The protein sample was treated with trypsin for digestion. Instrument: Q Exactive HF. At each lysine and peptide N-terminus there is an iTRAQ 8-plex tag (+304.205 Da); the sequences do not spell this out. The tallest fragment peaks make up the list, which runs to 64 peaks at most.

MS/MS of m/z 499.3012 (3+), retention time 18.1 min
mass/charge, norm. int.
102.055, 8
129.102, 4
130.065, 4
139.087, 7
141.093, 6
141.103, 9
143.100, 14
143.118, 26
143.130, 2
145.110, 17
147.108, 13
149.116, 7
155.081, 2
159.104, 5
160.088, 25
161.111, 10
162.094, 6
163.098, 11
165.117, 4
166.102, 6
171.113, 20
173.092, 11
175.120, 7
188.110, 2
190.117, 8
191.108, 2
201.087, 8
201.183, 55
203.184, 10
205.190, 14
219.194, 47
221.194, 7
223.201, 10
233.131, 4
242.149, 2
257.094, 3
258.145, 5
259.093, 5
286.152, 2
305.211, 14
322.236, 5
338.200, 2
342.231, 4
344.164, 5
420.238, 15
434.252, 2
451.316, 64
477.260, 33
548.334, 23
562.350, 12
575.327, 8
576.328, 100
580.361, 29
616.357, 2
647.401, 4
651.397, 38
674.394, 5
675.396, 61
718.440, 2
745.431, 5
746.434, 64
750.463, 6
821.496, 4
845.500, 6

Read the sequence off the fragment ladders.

The 3+ precursor ion, m/z 499.3012, has neutral mass 1494.882 Da.

y ions read from the C-terminal end; the starting point is water plus a proton (19.018):
y1 451.316: +432.298 = K(+304.21)
y2 580.361: +129.045 = E
y3 651.397: +71.036 = A
y4 750.463: +99.066 = V
y5 821.496: +71.033 = A
From the end of the y ladder to the whole peptide (MH+): 674.39 = unidentified residues

b ladder, read from the N-terminal end, beginning with a proton (1.007):
b1 420.238: +419.231 = D with the terminal +304.21
b2 477.260: +57.022 = G
b3 576.328: +99.068 = V
b4 675.396: +99.068 = V
b5 746.434: +71.038 = A
b6 845.500: +99.066 = V
From: last b ion; to: whole peptide (MH+ - H2O); difference: 632.38 = unidentified residues

The spectrum matches DGVVAVAEK, whose calculated mass is 1494.887 Da.

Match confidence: 99%
Fragment assignments:
y1 451.32
y2 580.36
y3 651.40
y4 750.46
y5 821.50
b1 420.24
b2 477.26
b3 576.33
b4 675.40
b5 746.43
b6 845.50
y2-H2O 562.35
a3 548.33
a4 647.40
a5 718.44
int VA-CO 143.12
int VA 171.11
int AE-CO 173.09
int AE 201.09
int AVA 242.15
immonium E 102.06
tag ion 305.21